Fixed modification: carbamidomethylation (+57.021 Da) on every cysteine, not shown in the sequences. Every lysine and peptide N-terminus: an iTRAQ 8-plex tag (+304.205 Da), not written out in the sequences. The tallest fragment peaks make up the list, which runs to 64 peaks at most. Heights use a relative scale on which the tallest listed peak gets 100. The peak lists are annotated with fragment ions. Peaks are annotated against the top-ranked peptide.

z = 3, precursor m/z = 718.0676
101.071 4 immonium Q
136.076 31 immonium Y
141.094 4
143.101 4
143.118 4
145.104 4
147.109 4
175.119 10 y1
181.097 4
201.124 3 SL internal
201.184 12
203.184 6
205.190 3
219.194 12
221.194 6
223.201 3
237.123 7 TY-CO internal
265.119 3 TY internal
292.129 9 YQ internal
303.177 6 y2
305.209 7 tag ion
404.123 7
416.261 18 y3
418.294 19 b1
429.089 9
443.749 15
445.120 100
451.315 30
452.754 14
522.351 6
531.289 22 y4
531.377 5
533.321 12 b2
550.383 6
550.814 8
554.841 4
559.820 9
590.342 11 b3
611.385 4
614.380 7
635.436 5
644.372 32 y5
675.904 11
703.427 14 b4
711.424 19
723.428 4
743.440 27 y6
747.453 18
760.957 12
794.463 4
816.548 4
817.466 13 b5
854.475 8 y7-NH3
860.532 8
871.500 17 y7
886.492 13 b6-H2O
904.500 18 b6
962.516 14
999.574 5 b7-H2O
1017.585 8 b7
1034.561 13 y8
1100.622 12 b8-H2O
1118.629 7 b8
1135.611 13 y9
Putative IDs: {"LDGLNSLTYQVLDIQR": "firm"}
Modified residues: only the fixed ones
Chemical formula: C88[13C]7H158N25[15N]O30
Mass error: -1.5 ppm
Intensity explained: 48%
Backbone bonds with an ion: 15 of 15
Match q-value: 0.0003
Measured neutral mass: 2151.181 Da

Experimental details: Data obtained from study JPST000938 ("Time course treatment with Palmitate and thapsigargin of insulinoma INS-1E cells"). This sample is of Rattus rattus origin. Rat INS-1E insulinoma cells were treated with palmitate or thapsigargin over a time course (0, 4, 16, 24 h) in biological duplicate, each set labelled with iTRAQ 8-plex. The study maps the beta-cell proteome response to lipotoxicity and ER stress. Sample details: material: INS-1E insulinoma cells; strain: INS-1E. Proteins were cut into peptides with trypsin. Fragmentation by HCD; spectra measured on LTQ Orbitrap Velos.